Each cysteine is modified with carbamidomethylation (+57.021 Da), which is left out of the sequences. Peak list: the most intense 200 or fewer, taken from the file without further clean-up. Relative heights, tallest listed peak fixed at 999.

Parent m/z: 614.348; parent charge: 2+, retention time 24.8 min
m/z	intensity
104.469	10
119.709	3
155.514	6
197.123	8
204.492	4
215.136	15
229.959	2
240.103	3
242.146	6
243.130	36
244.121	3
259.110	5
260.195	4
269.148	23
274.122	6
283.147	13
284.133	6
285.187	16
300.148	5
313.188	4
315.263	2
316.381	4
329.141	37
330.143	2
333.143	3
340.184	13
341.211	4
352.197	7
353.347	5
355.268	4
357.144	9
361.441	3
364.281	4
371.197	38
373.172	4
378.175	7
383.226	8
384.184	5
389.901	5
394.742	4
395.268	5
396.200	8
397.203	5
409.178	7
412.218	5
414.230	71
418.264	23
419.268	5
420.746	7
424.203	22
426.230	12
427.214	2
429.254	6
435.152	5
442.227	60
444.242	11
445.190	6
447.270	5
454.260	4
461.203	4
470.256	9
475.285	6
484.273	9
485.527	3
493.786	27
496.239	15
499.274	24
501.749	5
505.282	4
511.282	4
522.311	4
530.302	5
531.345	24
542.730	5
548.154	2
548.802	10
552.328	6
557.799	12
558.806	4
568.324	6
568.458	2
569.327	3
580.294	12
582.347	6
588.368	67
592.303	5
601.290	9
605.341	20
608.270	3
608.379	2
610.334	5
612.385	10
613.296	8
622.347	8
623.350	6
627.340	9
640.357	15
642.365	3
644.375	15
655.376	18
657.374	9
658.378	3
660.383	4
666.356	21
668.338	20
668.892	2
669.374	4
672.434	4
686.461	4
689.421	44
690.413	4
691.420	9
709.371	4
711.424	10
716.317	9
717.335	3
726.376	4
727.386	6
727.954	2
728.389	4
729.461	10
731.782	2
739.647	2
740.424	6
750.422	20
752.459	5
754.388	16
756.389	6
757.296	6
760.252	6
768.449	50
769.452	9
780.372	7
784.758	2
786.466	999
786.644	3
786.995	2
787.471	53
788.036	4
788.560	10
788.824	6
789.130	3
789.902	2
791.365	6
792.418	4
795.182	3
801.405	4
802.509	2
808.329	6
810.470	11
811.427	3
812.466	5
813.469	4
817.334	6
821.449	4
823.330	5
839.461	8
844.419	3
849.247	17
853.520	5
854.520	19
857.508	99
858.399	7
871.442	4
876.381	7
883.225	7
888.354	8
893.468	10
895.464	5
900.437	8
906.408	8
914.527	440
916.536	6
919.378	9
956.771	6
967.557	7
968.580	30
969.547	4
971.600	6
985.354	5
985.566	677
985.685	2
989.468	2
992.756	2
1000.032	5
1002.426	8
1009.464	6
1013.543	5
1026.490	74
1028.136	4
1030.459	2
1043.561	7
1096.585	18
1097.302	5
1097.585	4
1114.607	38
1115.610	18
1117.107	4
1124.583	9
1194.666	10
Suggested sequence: LEAGAPTGLTGLK, almost certain, 99%
Molecular formula: C54H94N14O18 | Monoisotopic mass: 1226.6871 Da | Share of listed intensity explained: 70% | Bond coverage: 10 of 12 | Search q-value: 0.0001 | Protein: Uncharacterized protein (PDIGIT_LOCUS10217, A0A9W4UKR6) | Species: Periconia digitata | Precursor neutral mass: 1226.681 Da | Specificity: one end was not made by the enzyme | Order taken from the database: T10-G11, L12-K13
Matched peaks: 215.136 -> a2 | 243.130 -> b2 | 260.195 -> y2 | 371.197 -> b4 | 414.230 -> a5 | 418.264 -> y4 | 419.268 -> y4 M+1 | 420.746 -> y9-NH3++ | 429.254 -> y9++ | 442.227 -> b5 | 470.256 -> int(PTGLT) | 484.273 -> y11-H2O++ | 531.345 -> y5 | 548.802 -> y12-H2O++ | 557.799 -> y12++ | 588.368 -> y6 | 605.341 -> prec-H2O++ | 689.421 -> y7 | 768.449 -> y8-H2O | 769.452 -> y8-H2O M+1 | 786.466 -> y8 | 787.471 -> y8 M+1 | 792.418 -> b9-H2O | 857.508 -> y9 | 893.468 -> b10-H2O | 914.527 -> y10 | 967.557 -> y11-H2O | 985.566 -> y11 | 1096.585 -> y12-H2O | 1097.585 -> y12-H2O M+1 | 1114.607 -> y12 | 1115.610 -> y12 M+1

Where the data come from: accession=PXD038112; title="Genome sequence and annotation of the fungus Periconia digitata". organism=Periconia digitata. Mycelium ground in liquid nitrogen, sequential Tris/NaCl/urea/guanidine extraction, reduction, alkylation, trypsin digestion, C18 cleanup; nanoUHPLC timsTOF Pro PASEF DDA, Aurora C18 column, 57 min gradient. Recorded for this sample: strain: Y3 (CNCM I-4278); material: mycelium. The peptides come from proteins digested with trypsin. Data acquired on timsTOF Pro.